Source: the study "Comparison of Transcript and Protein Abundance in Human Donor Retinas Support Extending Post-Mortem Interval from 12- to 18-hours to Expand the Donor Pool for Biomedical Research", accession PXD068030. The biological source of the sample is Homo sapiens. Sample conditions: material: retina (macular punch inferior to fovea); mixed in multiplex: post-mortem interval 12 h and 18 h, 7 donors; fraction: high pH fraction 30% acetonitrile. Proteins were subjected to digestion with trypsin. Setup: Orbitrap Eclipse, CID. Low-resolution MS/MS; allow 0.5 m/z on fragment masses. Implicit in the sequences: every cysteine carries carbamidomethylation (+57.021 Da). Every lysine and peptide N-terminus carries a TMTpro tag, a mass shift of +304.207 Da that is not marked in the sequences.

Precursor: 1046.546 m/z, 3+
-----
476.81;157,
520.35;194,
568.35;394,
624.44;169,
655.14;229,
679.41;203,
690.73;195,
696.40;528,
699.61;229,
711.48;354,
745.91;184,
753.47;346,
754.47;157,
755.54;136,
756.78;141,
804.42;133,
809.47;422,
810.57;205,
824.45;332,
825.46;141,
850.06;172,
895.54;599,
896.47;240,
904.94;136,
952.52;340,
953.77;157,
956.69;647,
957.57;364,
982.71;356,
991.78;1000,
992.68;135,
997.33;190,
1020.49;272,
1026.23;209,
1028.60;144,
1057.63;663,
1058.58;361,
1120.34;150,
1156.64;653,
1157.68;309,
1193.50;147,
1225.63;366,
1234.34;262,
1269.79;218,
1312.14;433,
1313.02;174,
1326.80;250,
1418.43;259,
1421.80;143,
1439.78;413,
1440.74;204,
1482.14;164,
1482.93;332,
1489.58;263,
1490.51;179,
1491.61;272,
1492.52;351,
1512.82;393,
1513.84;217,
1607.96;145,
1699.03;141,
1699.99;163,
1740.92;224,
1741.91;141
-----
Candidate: TFAEAAGSGETLSVDQLVTFLQHQQR
Reliability: 99%
Also possible: none
Modified residues: only the fixed ones
Molecular formula: C131[13C]7H218N36[15N]2O45
Theoretical neutral mass: 3136.6114 Da
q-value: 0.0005
Taxon: Homo sapiens
Fragment matches:
-----
476.81;157 (b7²⁺),
520.35;194 (b8²⁺ or y8-H2O²⁺),
568.35;394 (y4),
624.44;169 (b3),
655.14;229 (unassigned),
679.41;203 (y5-NH3),
690.73;195 (unassigned),
696.40;528 (y5),
699.61;229 (y11²⁺),
711.48;354 (unassigned),
745.91;184 (unassigned),
753.47;346 (b4),
754.47;157 (b4+i),
755.54;136 (unassigned),
756.78;141 (unassigned),
804.42;133 (b14-H2O²⁺),
809.47;422 (y6),
810.57;205 (y6+i),
824.45;332 (b5),
825.46;141 (b5+i),
850.06;172 (y14²⁺),
895.54;599 (b6),
896.47;240 (b6+i),
904.94;136 (unassigned),
952.52;340 (b7),
953.77;157 (unassigned),
956.69;647 (y7),
957.57;364 (y7+i),
982.71;356 (b17-H2O²⁺),
991.78;1000 (b17²⁺),
992.68;135 (unassigned),
997.33;190 (unassigned),
1020.49;272 (unassigned),
1026.23;209 (unassigned),
1028.60;144 (unassigned),
1057.63;663 (y8),
1058.58;361 (y8+i),
1120.34;150 (unassigned),
1156.64;653 (y9),
1157.68;309 (unassigned),
1193.50;147 (y22²⁺),
1225.63;366 (b10),
1234.34;262 (unassigned),
1269.79;218 (y10),
1312.14;433 (unassigned),
1313.02;174 (unassigned),
1326.80;250 (b11),
1418.43;259 (b24²⁺),
1421.80;143 (b12-H2O),
1439.78;413 (b12),
1440.74;204 (b12+i),
1482.14;164 (b25²⁺),
1482.93;332 (unassigned),
1489.58;263 (unassigned),
1490.51;179 (unassigned),
1491.61;272 (unassigned),
1492.52;351 (unassigned),
1512.82;393 (y12),
1513.84;217 (y12+i),
1607.96;145 (unassigned),
1699.03;141 (y14),
1699.99;163 (y14+i),
1740.92;224 (b15),
1741.91;141 (b15+i)
-----